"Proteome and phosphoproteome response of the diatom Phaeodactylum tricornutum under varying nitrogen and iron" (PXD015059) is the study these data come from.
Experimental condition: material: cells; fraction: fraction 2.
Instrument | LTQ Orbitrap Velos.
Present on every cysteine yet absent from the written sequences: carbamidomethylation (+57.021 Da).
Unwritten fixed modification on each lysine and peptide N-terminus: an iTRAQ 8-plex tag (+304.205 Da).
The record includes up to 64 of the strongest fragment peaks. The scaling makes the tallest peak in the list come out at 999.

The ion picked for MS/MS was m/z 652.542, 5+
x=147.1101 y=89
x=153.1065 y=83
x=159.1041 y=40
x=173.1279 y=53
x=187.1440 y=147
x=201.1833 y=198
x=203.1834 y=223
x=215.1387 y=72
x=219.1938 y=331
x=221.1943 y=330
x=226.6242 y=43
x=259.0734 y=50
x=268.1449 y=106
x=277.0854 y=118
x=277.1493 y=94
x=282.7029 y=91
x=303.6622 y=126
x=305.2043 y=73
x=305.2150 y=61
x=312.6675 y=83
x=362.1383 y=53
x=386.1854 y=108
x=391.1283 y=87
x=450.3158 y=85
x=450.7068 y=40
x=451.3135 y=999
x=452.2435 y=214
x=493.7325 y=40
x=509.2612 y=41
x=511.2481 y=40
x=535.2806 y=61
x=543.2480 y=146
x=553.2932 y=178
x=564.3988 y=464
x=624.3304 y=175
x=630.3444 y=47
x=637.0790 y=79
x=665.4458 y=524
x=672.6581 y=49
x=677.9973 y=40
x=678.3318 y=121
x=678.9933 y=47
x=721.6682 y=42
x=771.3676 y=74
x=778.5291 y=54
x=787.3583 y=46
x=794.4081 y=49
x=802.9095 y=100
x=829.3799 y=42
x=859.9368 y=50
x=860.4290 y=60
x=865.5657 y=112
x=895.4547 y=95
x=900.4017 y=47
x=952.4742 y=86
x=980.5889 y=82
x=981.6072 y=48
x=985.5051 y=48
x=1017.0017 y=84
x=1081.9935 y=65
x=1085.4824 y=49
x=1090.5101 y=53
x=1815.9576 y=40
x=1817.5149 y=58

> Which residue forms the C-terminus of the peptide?
That is lysine (K).

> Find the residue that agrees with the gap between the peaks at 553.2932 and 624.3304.
Gap 71.0372: alanine (A), residue mass 71.0371.

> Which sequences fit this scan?
1) M(ox)TAM(ox)ENASKNANEM(ox)VDSLTLK | 99%

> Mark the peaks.
451.3135: y1, 665.4458: y3, 564.3988: y2, 452.2435: b1, 553.2932: b2, 624.3304: b3, 187.1440: internal-LT-CO, 277.0854: internal-M(ox)E, 865.5657: y5, 802.9095: b9++, 895.4547: b11++, 282.7029: y2++, 391.1283: internal-M(ox)EN, 952.4742: b12++, 1017.0017: b13++, 980.5889: y6, 771.3676: b4, 215.1387: internal-LT, 1081.9935: b14-NH3++, 535.2806: b2-H2O, 305.2150: whole tag, 860.4290: b10++ iso1, 778.5291: y4, 1090.5101: b14++, 362.1383: internal-M(ox)VD, 859.9368: b10++, 259.0734: internal-M(ox)E-H2O, 1085.4824: b7, 794.4081: b9-NH3++, 981.6072: y6 iso1, 900.4017: b5

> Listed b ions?
b1, b2, b3, b4, b5, b7, b9, b10, b11, b12, b13 and b14.

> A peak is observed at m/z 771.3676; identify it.
m/z 771.3676 represents b4, namely the first 4 residues (MTAM), charge 1+.

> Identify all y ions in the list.
y1, y2, y3, y4, y5 and y6.